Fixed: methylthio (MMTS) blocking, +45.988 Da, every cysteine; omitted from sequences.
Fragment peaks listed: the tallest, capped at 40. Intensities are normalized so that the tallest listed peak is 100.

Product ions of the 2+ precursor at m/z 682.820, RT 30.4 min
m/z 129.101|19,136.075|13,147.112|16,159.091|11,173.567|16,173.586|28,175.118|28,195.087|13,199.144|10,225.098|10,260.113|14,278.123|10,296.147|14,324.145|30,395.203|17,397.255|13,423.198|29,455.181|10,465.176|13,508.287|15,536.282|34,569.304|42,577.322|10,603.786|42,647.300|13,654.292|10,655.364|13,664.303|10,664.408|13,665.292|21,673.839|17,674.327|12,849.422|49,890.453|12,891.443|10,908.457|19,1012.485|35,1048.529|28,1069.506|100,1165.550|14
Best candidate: ASHGYGGQFGVER
Assignment confidence: 0.99
PTMs: none
Chemical formula: C59H85N19O19
Monoisotopic mass: 1363.6269 Da
Backbone bonds with an ion: 6 of 12
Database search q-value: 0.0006
Protein: Hematopoietic lineage cell-specific protein (Hcls1, Q542G0)
Protein's organism: Mus musculus
Peaks accounted for:
- y(10), 1069.51
- y(8), 849.42
- y(11)²⁺, 603.79
- y(9), 1012.49
- y(1), 175.12
- y(12)²⁺, 647.30
- immonium Y, 136.08
- b(3)-H2O, 278.12

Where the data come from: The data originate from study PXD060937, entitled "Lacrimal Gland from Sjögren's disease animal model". The sample was obtained from Mus musculus. The digesting enzyme was trypsin. Fragmentation: HCD; instrument: Orbitrap Fusion ETD.